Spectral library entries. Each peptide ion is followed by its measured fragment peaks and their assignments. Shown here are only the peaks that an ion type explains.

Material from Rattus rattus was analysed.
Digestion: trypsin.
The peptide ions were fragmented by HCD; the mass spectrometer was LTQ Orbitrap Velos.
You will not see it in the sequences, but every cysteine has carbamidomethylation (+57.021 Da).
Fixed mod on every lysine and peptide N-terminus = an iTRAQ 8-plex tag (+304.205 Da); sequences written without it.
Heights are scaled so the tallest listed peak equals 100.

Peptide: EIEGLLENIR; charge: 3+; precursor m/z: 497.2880
943.52  3 = y8, 926.51  1 = y8-NH3, 925.51  3 = y8-H2O, 846.48  2 = b5, 818.49  2 = a5, 814.48  14 = y7, 757.45  3 = y6, 733.40  20 = b4, 715.39  2 = b4-H2O, 676.38  10 = b3
658.37  1 = b3-H2O, 648.38  2 = a3, 644.37  30 = y5, 627.35  2 = y5-NH3, 547.34  21 = b2, 531.29  34 = y4, 529.33  4 = b2-H2O, 519.34  7 = a2, 514.26  2 = y4-NH3, 513.28  6 = y4-H2O
470.26  1 = int. LLEN, 434.25  100 = b1, 406.26  10 = a1, 402.25  21 = y3, 385.22  8 = y3-NH3, 357.18  8 = int. LEN, 339.17  2 = int. LEN-H2O, 305.21  4 = cleaved tag, 300.15  3 = int. IEG, 288.20  6 = y2
284.20  2 = int. GLL, 271.18  7 = y2-NH3, 244.09  8 = int. EN, 243.13  12 = int. IE, 228.13  4 = int. NI, 227.17  1 = int. LL, 226.08  5 = int. EN-H2O, 216.10  1 = int. EN-CO, 215.14  9 = int. IE-CO, 200.14  11 = int. NI-CO
199.18  2 = int. LL-CO, 187.07  4 = int. EG, 175.12  25 = y1, 171.11  2 = int. GL, 169.06  2 = int. EG-H2O, 158.09  7 = y1-NH3, 143.12  7 = int. GL-CO, 112.09  2 = R-NH3 immonium, 102.06  18 = E immonium
Conf.: confident

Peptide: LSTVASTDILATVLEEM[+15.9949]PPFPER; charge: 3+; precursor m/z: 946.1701
1196.59  19 = y10-CH4SO, 1192.67  20 = b9, 1164.67  3 = a9, 1083.51  18 = y9-CH4SO, 1079.58  100 = b8, 1061.58  6 = b8-H2O, 964.57  3 = b7, 954.47  16 = y8-CH4SO, 889.42  7 = y7, 863.51  12 = b6
845.50  9 = b6-H2O, 825.43  20 = y7-CH4SO, 776.48  51 = b5, 742.39  64 = y6, 725.36  15 = y6-NH3, 705.44  55 = b4, 687.43  16 = b4-H2O, 677.45  7 = a4, 645.34  9 = y5, 606.37  41 = b3
588.36  25 = b3-H2O, 568.27  6 = int. PPFPE, 548.28  4 = y4, 505.32  16 = b2, 487.31  8 = b2-H2O, 418.29  50 = b1, 401.21  42 = y3, 390.30  6 = a1, 384.19  22 = y3-NH3, 375.15  11 = int. ASTD
371.70  4 = y6++, 342.18  19 = int. PPF, 305.21  9 = cleaved tag, 304.11  10 = int. STD, 286.10  14 = int. STD-H2O, 259.09  4 = int. EE, 245.13  4 = int. PF, 243.13  10 = int. LE, 229.12  3 = int. DI, 227.18  4 = int. IL
227.10  10 = int. PE, 217.13  8 = int. PF-CO, 217.08  6 = int. TD, 215.14  7 = int. LE-CO, 201.12  12 = int. TV, 199.18  4 = int. IL-CO, 199.11  6 = int. PE-CO, 199.07  3 = int. TD-H2O, 195.11  3 = int. PP, 185.13  4 = int. LA
175.12  33 = y1, 173.13  9 = int. TV-CO, 173.09  4 = int. AT, 159.08  6 = int. AS
Conf.: confident

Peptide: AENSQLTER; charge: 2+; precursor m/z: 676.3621
706.37  6 = b4, 688.36  5 = b4-H2O, 629.33  5 = y5-NH3, 619.33  15 = b3, 518.30  8 = y4, 505.29  18 = b2, 477.30  6 = a2, 405.21  10 = y3, 388.18  8 = y3-NH3, 376.25  46 = b1
348.25  6 = a1, 331.12  4 = int. ENS, 330.14  18 = int. NSQ, 313.11  31 = int. ENS-H2O, 312.13  14 = int. NSQ-H2O, 305.21  8 = cleaved tag, 304.16  13 = y2, 287.13  17 = y2-NH3, 286.15  5 = y2-H2O, 175.12  100 = y1
158.09  28 = y1-NH3, 112.09  16 = R-NH3 immonium, 102.06  12 = E immonium, 101.07  16 = Q immonium
Conf.: probable

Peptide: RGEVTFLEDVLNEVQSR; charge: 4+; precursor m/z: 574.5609
1351.71  5 = b9, 1107.65  3 = b7, 1079.66  2 = a7, 1042.50  1 = y9-NH3, 994.56  22 = b6, 977.52  2 = b6-NH3, 966.57  9 = a6, 847.49  14 = b5, 845.45  15 = y7, 830.48  4 = b5-H2O isotope
829.49  10 = b5-H2O, 828.42  7 = y7-NH3, 819.49  2 = a5, 746.44  5 = b4, 732.36  47 = y6, 725.89  4 = b10++, 718.45  1 = a4, 715.34  10 = y6-NH3, 714.35  2 = y6-H2O, 676.36  100 = b9++
667.35  5 = b9-H2O++, 647.38  4 = b3, 630.35  1 = b3-NH3, 618.85  26 = b8++, 618.32  17 = y5, 600.31  4 = y5-H2O, 554.32  31 = b7++, 505.22  2 = int. FLED, 497.78  60 = b6++, 489.28  31 = y4
488.78  17 = b6-H2O++, 472.25  2 = y4-NH3, 461.31  2 = b1, 424.25  31 = b5++, 415.24  13 = b5-H2O++, 390.21  17 = y3, 373.73  5 = b4++, 373.18  6 = y3-NH3, 372.20  3 = y3-H2O, 358.16  5 = int. LED
357.18  3 = int. LNE, 343.16  3 = int. NEV, 340.15  3 = int. LED-H2O, 324.19  6 = b3++, 262.15  7 = y2, 261.16  3 = int. FL, 245.13  4 = y2-NH3, 245.08  4 = int. ED, 244.14  3 = y2-H2O, 244.09  9 = int. NE
243.13  4 = int. LE, 233.16  4 = int. FL-CO, 228.13  6 = int. LN, 227.07  5 = int. ED-H2O, 226.08  5 = int. NE-H2O, 216.10  3 = int. QS, 215.14  2 = int. LE-CO, 175.12  11 = y1, 158.09  4 = y1-NH3, 102.06  7 = E immonium
Conf.: confident

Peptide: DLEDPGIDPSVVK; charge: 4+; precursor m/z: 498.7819
1159.57  9 = b8, 1044.55  13 = b7, 948.57  5 = y6, 931.46  16 = b6, 833.53  22 = y5, 777.39  73 = b4, 759.38  4 = b4-H2O, 736.49  5 = y4, 662.36  34 = b3, 649.45  7 = y3
634.37  4 = a3, 608.36  10 = y9++, 567.28  8 = int. PGIDPS, 550.38  62 = y2, 533.32  44 = b2, 505.33  6 = a2, 451.31  100 = y1, 420.24  73 = b1, 417.27  5 = y5++, 383.19  62 = int. DPGI
358.16  6 = int. LED, 305.21  6 = cleaved tag, 300.12  6 = int. DPS, 284.16  3 = int. PSV, 282.11  16 = int. DPS-H2O, 275.70  20 = y2++, 270.11  9 = int. DPG, 268.17  7 = int. PGI, 266.15  5 = int. PSV-H2O, 245.08  5 = int. ED
243.13  4 = int. LE, 229.12  4 = int. ID, 227.07  8 = int. ED-H2O, 213.09  7 = int. DP, 201.12  3 = int. ID-CO, 185.09  10 = int. PS, 167.08  8 = int. PS-H2O, 157.10  5 = int. PS-CO, 155.08  12 = int. PG, 102.06  13 = E immonium
Conf.: confident